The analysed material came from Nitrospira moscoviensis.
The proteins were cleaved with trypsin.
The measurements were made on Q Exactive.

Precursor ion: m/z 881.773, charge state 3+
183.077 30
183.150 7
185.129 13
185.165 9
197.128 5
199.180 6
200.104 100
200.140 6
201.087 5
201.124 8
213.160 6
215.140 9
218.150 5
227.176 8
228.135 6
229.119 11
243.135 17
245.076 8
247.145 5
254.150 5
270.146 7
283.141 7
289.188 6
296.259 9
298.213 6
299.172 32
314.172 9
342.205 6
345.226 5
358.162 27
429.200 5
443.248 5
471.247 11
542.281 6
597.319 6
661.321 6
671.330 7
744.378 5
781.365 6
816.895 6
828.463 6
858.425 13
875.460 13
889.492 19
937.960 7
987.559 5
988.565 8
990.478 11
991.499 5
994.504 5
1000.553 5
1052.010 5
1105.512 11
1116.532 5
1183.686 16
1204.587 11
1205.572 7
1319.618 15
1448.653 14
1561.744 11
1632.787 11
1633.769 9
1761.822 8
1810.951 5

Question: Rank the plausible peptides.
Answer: AQVLEDLLEALEDVDDATREEAAK (almost certain, 99%)

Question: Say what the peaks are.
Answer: y2 +AK (218.150); y3 +A (289.188); y8 (875.460); y9 +D (990.478); y10 +D (1105.512); y11 +V (1204.587); y12 +D (1319.618); y13 +E (1448.653); y14 +L (1561.744); y14++ (781.365); y15 +A (1632.787); y15++ (816.895); y16 +E (1761.822); y17++ +L (937.960); y18++ +L (994.504); y19++ +D (1052.010); y20++ +E (1116.532); b2 +AQ (200.104); b3 +V (299.172); y2-H2O (200.140); y2-NH3 (201.124); y8-NH3 (858.425); b2-NH3 (183.077); int. AL (185.129); int. VL-CO (185.165); int. LL-CO (199.180); int. EA (201.087); int. VL (213.160); int. LE-CO (215.140); int. LL (227.176); int. QV (228.135); int. DL (229.119); int. LE (243.135); int. ED (245.076); int. LEA (314.172); int. VLE (342.205); int. LED (358.162); int. ALED (429.200); int. LEDL (471.247)

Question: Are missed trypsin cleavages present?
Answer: 1 left uncut: after R19.

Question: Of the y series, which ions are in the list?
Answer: y2, y3, y8, y9, y10, y11, y12, y13, y14, y15, y16, y17, y18, y19 and y20.

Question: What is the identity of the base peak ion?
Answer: The annotation at m/z 200.104 is b2, which stands for the first 2 residues (AQ), charge 1+.

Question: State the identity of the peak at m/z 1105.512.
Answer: m/z 1105.512 = y10; the last 10 residues (DDATREEAAK), charge 1+.